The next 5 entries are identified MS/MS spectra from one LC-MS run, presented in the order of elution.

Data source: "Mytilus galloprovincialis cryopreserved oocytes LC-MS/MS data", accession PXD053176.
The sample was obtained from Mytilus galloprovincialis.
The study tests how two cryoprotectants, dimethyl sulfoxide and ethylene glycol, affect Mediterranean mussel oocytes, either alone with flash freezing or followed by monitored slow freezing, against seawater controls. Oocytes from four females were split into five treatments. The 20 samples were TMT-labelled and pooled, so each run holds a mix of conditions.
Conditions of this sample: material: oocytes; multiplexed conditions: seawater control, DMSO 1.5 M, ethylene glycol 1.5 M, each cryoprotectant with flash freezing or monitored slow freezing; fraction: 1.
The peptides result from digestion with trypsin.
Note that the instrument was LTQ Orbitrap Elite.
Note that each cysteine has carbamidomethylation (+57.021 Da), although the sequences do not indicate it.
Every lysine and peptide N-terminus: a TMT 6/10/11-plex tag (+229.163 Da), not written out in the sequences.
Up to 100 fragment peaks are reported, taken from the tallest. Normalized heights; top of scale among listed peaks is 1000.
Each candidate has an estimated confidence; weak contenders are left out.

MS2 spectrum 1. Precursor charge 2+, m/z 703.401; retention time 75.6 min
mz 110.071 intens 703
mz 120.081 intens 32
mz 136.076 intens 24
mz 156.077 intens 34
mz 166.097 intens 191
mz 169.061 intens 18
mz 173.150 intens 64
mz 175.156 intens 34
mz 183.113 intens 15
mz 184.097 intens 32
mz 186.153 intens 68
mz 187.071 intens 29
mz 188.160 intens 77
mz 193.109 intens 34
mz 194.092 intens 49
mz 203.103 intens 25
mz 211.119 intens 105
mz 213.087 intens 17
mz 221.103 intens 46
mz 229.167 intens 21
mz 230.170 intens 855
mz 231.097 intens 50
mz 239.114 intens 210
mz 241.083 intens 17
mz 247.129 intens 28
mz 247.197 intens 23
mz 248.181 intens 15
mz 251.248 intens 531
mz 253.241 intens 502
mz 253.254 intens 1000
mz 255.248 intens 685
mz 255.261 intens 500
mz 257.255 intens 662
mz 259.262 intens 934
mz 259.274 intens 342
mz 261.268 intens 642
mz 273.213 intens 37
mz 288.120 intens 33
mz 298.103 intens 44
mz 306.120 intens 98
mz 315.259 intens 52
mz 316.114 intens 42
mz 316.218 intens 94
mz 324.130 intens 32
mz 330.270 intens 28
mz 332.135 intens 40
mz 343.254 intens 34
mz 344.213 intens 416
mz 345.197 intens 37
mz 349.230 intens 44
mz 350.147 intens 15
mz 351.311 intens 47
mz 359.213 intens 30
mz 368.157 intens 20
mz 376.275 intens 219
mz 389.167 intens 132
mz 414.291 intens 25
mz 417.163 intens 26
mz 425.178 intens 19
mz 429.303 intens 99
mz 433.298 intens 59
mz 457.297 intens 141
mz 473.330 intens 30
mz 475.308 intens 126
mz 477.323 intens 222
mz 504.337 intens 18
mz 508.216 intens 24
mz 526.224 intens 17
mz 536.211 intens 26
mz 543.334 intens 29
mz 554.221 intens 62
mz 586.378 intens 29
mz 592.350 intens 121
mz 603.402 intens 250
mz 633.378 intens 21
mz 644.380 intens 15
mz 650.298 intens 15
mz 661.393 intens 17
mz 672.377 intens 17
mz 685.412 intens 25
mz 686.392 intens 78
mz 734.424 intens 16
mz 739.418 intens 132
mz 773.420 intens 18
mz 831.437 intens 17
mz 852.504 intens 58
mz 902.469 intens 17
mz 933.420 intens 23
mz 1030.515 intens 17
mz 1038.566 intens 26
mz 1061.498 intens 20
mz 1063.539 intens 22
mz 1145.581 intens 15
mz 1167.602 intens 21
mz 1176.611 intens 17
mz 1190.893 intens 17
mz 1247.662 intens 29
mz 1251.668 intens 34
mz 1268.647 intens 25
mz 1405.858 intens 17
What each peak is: 376.275 is y1 +K, 504.337 is y2 +Q, 633.378 is y3 +E, 734.424 is y4 +T, 1063.539 is y7 +AEE, 343.254 is b1 +I, 414.291 is b2 +A, 543.334 is b3 +E, 672.377 is b4 +E, 773.420 is b5 +T, 902.469 is b6 +E, 315.259 is a1, 644.380 is a4, 230.170 is whole tag
Proposed peptide: IAEETEQK
ID confidence: 90%
Calculated monoisotopic mass: 1404.7866 Da
Precursor neutral mass: 1404.787 Da

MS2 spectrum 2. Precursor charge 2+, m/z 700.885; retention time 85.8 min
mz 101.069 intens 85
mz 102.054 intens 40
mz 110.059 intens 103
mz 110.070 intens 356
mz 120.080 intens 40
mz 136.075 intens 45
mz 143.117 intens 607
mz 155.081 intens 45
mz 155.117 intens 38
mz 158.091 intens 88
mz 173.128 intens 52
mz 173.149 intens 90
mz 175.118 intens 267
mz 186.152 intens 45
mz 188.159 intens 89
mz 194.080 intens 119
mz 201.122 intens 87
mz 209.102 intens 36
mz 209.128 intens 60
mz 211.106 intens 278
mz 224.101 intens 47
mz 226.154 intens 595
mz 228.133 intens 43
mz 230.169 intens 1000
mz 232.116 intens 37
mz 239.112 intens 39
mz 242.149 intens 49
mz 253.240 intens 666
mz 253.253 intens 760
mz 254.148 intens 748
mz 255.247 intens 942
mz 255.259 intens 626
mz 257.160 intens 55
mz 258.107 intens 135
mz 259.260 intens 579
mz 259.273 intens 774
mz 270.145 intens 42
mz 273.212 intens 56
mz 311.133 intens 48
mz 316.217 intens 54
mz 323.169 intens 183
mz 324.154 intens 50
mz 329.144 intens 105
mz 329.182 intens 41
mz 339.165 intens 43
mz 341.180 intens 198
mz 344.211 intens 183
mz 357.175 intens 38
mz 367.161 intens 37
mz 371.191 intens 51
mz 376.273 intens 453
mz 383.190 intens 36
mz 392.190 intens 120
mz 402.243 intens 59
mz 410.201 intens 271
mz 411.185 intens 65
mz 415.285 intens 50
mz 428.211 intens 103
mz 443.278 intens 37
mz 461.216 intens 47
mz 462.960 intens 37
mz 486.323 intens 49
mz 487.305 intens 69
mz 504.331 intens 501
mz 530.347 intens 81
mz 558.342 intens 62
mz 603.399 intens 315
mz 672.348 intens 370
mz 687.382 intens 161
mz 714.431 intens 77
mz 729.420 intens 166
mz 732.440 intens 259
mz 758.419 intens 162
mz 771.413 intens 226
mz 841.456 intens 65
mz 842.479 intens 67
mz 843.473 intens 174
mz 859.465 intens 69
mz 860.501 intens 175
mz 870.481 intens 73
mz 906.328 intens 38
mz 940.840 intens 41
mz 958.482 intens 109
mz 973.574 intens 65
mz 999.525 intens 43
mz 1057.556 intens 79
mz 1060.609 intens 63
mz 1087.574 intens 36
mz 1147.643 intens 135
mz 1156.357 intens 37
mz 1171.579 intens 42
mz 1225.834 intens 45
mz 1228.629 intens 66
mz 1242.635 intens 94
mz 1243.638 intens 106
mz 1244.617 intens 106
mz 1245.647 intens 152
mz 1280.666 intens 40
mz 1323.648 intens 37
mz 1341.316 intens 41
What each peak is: 175.118 is y1 +R, 402.243 is y3 +QV, 729.420 is y6 +VVE, 958.482 is y9 +GGD, 1057.556 is y10 +V, 344.211 is b1 +N, 443.278 is b2 +V, 672.348 is b5 +GGD, 771.413 is b6 +V, 870.481 is b7 +V, 999.525 is b8 +E, 158.091 is y1-NH3, 257.160 is y2-NH3, 316.217 is a1, 415.285 is a2, 101.069 is immonium Q, 102.054 is immonium E, 230.169 is whole tag
Proposed peptide: NVGGDVVEQVR
ID confidence: 90%
Calculated monoisotopic mass: 1399.7622 Da
Precursor neutral mass: 1399.755 Da

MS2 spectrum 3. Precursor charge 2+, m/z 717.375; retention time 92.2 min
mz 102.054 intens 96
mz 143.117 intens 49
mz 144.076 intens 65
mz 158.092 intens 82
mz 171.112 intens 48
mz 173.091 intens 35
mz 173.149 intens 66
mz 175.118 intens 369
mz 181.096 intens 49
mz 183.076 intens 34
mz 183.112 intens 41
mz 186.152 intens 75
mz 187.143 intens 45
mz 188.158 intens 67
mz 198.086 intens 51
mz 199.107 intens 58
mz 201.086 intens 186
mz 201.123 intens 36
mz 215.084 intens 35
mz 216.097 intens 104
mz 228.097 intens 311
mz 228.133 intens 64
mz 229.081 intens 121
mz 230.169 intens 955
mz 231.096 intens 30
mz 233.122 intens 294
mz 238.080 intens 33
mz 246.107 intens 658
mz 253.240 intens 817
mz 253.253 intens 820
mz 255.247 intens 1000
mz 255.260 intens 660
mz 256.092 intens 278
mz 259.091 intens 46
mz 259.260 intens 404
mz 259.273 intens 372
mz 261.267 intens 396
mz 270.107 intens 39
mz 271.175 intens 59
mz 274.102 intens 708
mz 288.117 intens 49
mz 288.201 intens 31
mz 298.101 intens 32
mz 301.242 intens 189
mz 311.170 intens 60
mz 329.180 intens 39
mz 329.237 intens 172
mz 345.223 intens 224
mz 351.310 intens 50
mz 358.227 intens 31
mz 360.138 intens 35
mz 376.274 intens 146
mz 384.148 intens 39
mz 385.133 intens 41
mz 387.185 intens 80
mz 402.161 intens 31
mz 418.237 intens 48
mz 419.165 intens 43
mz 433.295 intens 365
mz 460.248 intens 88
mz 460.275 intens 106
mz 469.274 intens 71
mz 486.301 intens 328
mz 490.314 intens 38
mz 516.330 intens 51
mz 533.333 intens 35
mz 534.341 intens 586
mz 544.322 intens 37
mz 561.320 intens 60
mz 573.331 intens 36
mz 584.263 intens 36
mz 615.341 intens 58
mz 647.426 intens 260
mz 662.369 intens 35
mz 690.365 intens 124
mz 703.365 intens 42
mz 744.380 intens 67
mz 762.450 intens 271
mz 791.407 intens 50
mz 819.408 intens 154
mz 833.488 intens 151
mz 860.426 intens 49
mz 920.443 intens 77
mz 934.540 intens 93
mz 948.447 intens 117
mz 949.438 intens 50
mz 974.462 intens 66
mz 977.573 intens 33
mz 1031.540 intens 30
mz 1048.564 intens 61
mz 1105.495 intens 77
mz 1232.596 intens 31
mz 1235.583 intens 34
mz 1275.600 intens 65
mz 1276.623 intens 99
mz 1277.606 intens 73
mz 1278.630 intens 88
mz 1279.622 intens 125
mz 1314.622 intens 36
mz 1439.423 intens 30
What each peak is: 175.118 is y1 +R, 288.201 is y2 +I, 486.301 is y4 +PT, 615.341 is y5 +E, 744.380 is y6 +E, 974.462 is y8 +TE, 329.237 is b1 +V, 460.275 is b2 +M, 561.320 is b3 +T, 690.365 is b4 +E, 819.408 is b5 +E, 948.447 is b6 +E, 158.092 is y1-NH3, 271.175 is y2-NH3, 469.274 is y4-NH3, 301.242 is a1, 533.333 is a3, 662.369 is a4, 791.407 is a5, 102.054 is immonium E, 230.169 is whole tag
Proposed peptide: VMTEEEPTIR
ID confidence: 90%
Calculated monoisotopic mass: 1432.7435 Da
Precursor neutral mass: 1432.735 Da

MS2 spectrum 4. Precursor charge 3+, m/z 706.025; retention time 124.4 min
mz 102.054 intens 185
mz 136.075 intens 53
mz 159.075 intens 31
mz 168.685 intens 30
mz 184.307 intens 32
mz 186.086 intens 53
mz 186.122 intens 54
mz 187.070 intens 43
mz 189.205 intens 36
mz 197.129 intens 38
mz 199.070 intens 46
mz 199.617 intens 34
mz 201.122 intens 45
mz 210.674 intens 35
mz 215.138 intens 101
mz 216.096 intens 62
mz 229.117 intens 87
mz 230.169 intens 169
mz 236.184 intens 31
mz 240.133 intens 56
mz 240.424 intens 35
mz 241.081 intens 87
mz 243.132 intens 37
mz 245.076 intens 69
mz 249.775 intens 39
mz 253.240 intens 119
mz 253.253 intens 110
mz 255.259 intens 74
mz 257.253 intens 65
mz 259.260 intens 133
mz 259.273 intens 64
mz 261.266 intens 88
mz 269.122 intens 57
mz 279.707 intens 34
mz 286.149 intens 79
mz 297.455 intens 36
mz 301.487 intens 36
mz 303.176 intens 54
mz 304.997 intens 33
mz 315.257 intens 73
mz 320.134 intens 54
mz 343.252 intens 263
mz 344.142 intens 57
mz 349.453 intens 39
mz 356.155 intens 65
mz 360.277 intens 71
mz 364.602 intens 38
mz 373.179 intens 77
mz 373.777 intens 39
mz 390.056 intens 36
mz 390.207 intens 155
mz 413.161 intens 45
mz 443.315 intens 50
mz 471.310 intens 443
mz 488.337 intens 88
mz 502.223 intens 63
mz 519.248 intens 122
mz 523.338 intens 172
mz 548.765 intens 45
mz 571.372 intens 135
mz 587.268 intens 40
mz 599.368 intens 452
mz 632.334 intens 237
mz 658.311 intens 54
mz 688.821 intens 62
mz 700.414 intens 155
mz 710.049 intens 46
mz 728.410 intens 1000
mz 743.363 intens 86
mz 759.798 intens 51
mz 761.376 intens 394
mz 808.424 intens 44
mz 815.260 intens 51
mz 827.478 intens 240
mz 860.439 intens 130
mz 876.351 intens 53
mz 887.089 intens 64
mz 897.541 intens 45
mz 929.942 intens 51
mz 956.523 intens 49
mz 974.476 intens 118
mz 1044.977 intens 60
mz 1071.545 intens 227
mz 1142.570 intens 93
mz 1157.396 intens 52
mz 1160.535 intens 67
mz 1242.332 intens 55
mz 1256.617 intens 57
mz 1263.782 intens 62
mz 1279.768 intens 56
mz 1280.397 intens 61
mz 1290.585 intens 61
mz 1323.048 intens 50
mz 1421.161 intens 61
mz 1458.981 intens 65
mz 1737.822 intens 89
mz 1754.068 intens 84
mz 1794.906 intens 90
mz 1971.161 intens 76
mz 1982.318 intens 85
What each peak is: 303.176 is y2 +QR, 390.207 is y3 +S, 519.248 is y4 +E, 632.334 is y5 +L, 761.376 is y6 +E, 860.439 is y7 +V, 974.476 is y8 +N, 1160.535 is y10 +DA, 343.252 is b1 +L, 471.310 is b2 +Q, 599.368 is b3 +Q, 728.410 is b4 +E, 827.478 is b5 +V, 956.523 is b6 +E, 1071.545 is b7 +D, 1142.570 is b8 +A, 1256.617 is b9 +N, 286.149 is y2-NH3, 373.179 is y3-NH3, 502.223 is y4-NH3, 743.363 is y6-H2O, 315.257 is a1, 443.315 is a2, 571.372 is a3, 700.414 is a4, 159.075 is internal DA-CO, 186.086 is internal AN, 187.070 is internal DA, 201.122 is internal EV-CO, 215.138 is internal EL-CO, 216.096 is internal SQ, 229.117 is internal EV, 243.132 is internal EL, 245.076 is internal ED, 344.142 is internal VED, 102.054 is immonium E, 230.169 is whole tag
Proposed peptide: LQQEVEDANVELESQR
ID confidence: 99%
Calculated monoisotopic mass: 2115.0647 Da
Precursor neutral mass: 2115.053 Da

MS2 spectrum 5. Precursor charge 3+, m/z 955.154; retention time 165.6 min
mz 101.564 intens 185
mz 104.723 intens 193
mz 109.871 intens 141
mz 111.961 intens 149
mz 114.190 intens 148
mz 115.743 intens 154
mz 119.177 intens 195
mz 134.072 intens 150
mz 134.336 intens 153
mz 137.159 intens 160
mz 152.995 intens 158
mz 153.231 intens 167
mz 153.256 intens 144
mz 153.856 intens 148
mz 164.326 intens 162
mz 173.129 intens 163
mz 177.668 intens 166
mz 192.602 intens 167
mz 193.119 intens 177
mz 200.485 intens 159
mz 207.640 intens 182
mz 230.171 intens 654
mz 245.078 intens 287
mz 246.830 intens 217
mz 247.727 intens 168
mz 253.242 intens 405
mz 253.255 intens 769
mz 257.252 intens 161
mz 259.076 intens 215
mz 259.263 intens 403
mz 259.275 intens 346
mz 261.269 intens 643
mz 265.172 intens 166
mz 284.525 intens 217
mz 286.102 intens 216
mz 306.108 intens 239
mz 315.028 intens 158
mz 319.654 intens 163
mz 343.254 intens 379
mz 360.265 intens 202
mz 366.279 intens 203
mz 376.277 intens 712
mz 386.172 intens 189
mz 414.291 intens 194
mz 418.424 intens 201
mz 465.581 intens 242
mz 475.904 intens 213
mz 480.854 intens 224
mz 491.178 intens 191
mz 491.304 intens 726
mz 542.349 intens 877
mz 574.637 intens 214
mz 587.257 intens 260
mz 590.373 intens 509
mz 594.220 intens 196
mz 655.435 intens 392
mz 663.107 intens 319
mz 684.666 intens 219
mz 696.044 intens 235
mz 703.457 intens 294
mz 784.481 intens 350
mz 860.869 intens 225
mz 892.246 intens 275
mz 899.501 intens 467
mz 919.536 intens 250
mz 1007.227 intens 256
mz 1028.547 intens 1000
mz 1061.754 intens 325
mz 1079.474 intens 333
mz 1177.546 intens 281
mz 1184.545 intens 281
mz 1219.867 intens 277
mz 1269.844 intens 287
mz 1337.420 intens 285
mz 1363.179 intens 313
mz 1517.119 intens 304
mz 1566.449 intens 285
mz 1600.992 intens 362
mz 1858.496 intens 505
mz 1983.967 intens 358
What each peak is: 376.277 is y1 +K, 491.304 is y2 +D, 590.373 is y3 +V, 703.457 is y4 +L, 919.536 is y6 +ES, 343.254 is b1 +I, 414.291 is b2 +A, 542.349 is b3 +Q, 655.435 is b4 +L, 784.481 is b5 +E, 899.501 is b6 +D, 1028.547 is b7 +E, 230.171 is whole tag
Proposed peptide: IAQLEDELEDEQTNSESLVDK
ID confidence: 99%
Calculated monoisotopic mass: 2862.4388 Da
Precursor neutral mass: 2862.440 Da